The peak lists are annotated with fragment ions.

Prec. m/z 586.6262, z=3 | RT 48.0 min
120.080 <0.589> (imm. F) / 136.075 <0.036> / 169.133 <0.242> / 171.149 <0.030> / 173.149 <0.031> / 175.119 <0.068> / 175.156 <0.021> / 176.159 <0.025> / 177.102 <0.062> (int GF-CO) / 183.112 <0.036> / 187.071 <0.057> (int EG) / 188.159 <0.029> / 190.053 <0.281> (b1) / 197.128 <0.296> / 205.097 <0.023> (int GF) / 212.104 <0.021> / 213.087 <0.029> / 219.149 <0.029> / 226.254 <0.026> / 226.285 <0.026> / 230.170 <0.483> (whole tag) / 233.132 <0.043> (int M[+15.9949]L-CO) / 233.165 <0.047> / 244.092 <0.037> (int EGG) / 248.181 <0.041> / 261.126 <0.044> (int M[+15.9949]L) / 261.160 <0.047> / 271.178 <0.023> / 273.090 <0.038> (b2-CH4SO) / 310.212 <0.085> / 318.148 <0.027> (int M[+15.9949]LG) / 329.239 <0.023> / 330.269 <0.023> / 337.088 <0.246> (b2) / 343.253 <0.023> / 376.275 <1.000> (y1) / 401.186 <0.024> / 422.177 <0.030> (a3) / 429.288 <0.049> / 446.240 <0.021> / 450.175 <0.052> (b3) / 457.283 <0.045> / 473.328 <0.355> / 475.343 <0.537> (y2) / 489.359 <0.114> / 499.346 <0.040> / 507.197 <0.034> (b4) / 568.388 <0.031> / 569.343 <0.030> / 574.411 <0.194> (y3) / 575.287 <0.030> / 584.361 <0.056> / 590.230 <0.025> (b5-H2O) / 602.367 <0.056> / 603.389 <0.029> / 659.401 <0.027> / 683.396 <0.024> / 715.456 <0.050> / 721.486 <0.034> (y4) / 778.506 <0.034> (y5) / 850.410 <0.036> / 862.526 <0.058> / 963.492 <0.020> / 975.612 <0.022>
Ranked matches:
  [+42.0106]-M[+15.9949]M[+15.9949]LGTEGGEGFVVK[+229.1629] 99%
Modified residues: acetylation on the N-terminus, oxidation on M1, oxidation on M2 and a TMT 6/10/11-plex tag on K14
Monoisotopic mass: 1756.8578 Da
Share of listed intensity explained: 62%
Cleavages seen: 9 of 13
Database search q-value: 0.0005
From protein: Heterogeneous nuclear ribonucleoprotein H (HNRNPH1, P31943)
Protein's organism: Homo sapiens
Order not fixed by the main ion series: T5-E9

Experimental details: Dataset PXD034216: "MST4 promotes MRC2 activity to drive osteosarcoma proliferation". Sample source (organism): Homo sapiens. Conditions of this sample: strain: SaOS-2; material: osteosarcoma cells; tmt mix: MST4 overexpression and empty vector control, three replicates each. Proteolysis: trypsin. Instrument used: Orbitrap Fusion. Fragmentation used: HCD.